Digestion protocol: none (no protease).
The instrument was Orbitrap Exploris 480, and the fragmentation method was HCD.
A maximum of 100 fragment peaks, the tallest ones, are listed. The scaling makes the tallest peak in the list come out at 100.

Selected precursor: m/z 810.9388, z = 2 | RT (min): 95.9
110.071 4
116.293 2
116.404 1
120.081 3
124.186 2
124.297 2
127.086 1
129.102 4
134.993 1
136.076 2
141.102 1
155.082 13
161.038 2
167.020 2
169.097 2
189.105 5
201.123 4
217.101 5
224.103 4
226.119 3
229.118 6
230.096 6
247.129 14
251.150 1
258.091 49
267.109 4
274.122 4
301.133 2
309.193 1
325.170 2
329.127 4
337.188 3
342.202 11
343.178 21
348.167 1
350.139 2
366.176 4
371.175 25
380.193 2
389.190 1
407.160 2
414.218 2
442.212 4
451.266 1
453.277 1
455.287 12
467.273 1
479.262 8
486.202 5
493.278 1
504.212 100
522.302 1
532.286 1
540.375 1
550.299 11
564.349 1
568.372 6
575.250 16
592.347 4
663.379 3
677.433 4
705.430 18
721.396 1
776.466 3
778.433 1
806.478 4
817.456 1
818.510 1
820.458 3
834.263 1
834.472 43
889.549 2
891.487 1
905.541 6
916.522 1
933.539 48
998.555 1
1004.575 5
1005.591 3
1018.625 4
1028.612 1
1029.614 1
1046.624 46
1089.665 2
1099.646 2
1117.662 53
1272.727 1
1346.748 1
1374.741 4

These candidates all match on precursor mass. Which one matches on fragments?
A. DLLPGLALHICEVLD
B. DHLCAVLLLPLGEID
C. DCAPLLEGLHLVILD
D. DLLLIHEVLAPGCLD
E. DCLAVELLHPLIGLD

Choice D (DLLLIHEVLAPGCLD).

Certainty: confident, 99%
Ion assignments: 247.129 is y2+ | 350.139 is y3+ | 407.160 is y4+ | 504.212 is y5+ | 575.250 is y6+ | 229.118 is b2+ | 342.202 is b3+ | 455.287 is b4+ | 568.372 is b5+ | 705.430 is b6+ | 834.472 is b7+ | 933.539 is b8+ | 467.273 is b8++ | 1046.624 is b9+ | 1117.662 is b10+ | 1374.741 is b13+ | 486.202 is y5-H2O+ | 1028.612 is b9-H2O+ | 1099.646 is b10-H2O+ | 201.123 is a2+ | 540.375 is a5+ | 677.433 is a6+ | 806.478 is a7+ | 905.541 is a8+ | 1018.625 is a9+ | 1089.665 is a10+ | 1346.748 is a13+ | 127.086 is int PG-CO | 141.102 is int AP-CO | 155.082 is int PG | 161.038 is int GC | 169.097 is int AP | 189.105 is int CL-CO | 217.101 is int CL | 226.119 is int APG | 251.150 is int IH | 258.091 is int PGC | 267.109 is int HE | 274.122 is int GCL | 329.127 is int APGC | 348.167 is int HEV-H2O | 366.176 is int HEV | 371.175 is int PGCL | 380.193 is int IHE | 479.262 is int IHEV | 493.278 is int LIHE | 110.071 is imm H | 1029.614 is b9-H2O+ iso1